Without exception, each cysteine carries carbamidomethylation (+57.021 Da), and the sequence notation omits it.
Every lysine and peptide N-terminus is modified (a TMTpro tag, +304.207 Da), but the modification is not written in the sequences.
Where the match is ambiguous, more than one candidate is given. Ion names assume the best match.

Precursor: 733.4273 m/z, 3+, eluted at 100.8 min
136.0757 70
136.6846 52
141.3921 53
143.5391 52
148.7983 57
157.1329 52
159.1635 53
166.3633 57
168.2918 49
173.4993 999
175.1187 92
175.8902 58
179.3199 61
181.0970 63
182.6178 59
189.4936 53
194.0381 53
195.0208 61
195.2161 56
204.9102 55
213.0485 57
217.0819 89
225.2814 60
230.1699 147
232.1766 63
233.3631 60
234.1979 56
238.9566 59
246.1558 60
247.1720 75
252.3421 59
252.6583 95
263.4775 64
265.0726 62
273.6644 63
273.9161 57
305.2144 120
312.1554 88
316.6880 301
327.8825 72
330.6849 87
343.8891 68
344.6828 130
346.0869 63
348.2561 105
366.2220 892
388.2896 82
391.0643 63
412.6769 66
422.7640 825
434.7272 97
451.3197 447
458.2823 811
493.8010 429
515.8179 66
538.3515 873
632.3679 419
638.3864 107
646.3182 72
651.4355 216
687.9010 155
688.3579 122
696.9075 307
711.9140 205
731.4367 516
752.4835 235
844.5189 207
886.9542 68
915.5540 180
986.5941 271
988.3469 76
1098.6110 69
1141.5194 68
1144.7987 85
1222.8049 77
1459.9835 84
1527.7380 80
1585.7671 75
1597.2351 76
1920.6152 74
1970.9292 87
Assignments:
- 451.3197: y1 +K
- 538.3515: y2 +S
- 651.4355: y3 +L
- 752.4835: y4 +T
- 632.3679: b3 +AQQ
- 731.4367: b4 +V
- 844.5189: b5 +L
- 915.5540: b6 +A
- 986.5941: b7 +A
- 348.2561: a1
- 305.2144: tag ion
Best hit: AQQVLAALESMTLSK (99%)
Mods: only the fixed ones
Error: -1.7 ppm
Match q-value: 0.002
Species: Rattus norvegicus
Neutral mass: 2197.260 Da
Residues whose order the peaks leave open: A1-Q3, L8-M11

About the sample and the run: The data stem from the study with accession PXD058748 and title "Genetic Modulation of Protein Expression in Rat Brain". Taxonomy: Rattus norvegicus. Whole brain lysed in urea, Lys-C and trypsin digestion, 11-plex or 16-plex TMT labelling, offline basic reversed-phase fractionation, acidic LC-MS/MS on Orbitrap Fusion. The peptides result from digestion with trypsin. Data were collected with HCD fragmentation on Orbitrap Fusion.